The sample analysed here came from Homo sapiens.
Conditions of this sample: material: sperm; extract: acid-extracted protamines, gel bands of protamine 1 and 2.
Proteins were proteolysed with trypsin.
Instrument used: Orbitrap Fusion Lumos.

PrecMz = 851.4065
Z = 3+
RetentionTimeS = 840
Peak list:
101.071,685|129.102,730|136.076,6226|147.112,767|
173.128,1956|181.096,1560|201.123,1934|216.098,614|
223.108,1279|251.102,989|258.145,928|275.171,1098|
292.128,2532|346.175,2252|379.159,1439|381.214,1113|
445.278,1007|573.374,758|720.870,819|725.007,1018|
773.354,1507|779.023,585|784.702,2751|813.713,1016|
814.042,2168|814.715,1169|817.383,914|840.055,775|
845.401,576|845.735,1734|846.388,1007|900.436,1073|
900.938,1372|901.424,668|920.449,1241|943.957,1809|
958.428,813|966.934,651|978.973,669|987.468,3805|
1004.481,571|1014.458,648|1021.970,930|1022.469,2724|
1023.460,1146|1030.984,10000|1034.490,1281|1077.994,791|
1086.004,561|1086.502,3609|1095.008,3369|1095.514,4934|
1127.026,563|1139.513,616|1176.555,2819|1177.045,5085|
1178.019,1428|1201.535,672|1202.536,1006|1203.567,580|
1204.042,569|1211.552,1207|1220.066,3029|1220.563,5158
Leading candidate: ISYQSSSTEERHLN(deam)C(cam)GEKGIQK
Conf.: about even, 55%
Alternative assignments: another sequence or form [about even, 45%]
Marked peaks: 101.07 [Imm-Q]; 129.10 [y1-H2O]; 136.08 [Imm-Y]; 147.11 [y1]; 173.13 [a2]; 201.12 [b2]; 216.10 [internal-QS]; 223.11 [internal-SY-CO]; 251.10 [internal-SY]; 258.15 [y2-NH3]; 275.17 [y2]; 292.13 [internal-YQ]; 346.18 [b3-H2O]; 379.16 [internal-SYQ]; 445.28 [y4]; 573.37 [y5]; 720.87 [y12++]; 784.70 [y20+++]; 813.71 [y21+++]; 814.04 [y21+++ isotope]; 817.38 [b14++]; 845.40 [prec-H2O+++]; 845.74 [prec-NH3+++]; 900.44 [y15++]; 900.94 [y15++ isotope]; 943.96 [y16++]; 978.97 [y17-NH3++]; 987.47 [y17++]; 1021.97 [y18-H2O++]; 1022.47 [y18-NH3++]; 1030.98 [y18++]; 1034.49 [y9]; 1086.00 [y19-H2O++]; 1086.50 [y19-NH3++]; 1095.01 [y19++]; 1095.51 [y19++ isotope]; 1139.51 [b20++]; 1176.56 [y20++]; 1203.57 [b21++]; 1211.55 [y21-NH3++]; 1220.07 [y21++]; 1220.56 [y21++ isotope]